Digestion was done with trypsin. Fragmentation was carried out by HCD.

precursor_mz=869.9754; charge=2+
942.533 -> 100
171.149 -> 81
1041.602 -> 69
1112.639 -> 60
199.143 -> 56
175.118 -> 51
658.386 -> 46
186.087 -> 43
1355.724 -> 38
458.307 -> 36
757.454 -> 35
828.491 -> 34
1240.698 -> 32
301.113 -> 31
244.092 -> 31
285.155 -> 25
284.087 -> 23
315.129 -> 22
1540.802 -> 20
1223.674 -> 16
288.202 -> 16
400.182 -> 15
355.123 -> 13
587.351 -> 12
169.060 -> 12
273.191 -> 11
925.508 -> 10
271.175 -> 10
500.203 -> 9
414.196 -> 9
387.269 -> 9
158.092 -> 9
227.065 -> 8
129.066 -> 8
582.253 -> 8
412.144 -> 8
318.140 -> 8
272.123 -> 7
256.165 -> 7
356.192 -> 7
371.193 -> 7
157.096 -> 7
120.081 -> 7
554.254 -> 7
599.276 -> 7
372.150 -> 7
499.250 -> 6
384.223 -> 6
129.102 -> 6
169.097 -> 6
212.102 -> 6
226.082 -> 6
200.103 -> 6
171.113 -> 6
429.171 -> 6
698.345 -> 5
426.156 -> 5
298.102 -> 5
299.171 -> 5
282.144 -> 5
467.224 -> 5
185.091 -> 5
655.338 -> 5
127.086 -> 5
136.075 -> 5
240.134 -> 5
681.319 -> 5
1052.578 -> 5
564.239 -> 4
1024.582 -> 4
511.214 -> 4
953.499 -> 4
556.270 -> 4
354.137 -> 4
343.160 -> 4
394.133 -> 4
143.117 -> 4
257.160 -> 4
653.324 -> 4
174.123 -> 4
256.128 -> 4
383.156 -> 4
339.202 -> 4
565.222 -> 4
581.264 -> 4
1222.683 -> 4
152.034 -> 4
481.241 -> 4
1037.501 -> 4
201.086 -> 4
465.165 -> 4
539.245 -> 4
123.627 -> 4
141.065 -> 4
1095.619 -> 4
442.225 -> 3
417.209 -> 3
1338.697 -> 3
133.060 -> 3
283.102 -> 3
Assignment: VVGQDQAVNAVAEAVLR
How sure: 99%
Competing matches: n/a
Error: -0.6 ppm
Explained intensity: 78%
Backbone bonds with an ion: 15 of 16
Residues whose order the peaks leave open: none
Peak labels:
129.102 → internal VG-28
143.117 → internal AV-28
157.096 → internal VG
158.092 → y1-17
171.113 → internal AV
171.149 → a2
175.118 → y1
186.087 → internal GQ
199.143 → b2
200.103 → internal QA
201.086 → internal AE
244.092 → internal QD
256.165 → b3
271.175 → y2-17
272.123 → internal AEA
285.155 → internal VGQ
288.202 → y2
299.171 → internal QAV
301.113 → internal GQD
315.129 → internal DQA
356.192 → internal AVNA
371.193 → internal AVAE
372.150 → internal QDQ
384.223 → b4
387.269 → y3
400.182 → internal VGQD
414.196 → internal DQAV
429.171 → internal GQDQ
458.307 → y4
481.241 → b5-18
499.250 → b5
587.351 → y5
658.386 → y6
681.319 → b7-17
698.345 → b7
757.454 → y7
828.491 → y8
925.508 → y9-17
942.533 → y9
1024.582 → y10-17
1041.602 → y10
1095.619 → y11-17
1112.639 → y11
1222.683 → y12-18
1223.674 → y12-17
1240.698 → y12
1338.697 → y13-17
1355.724 → y13
1540.802 → y15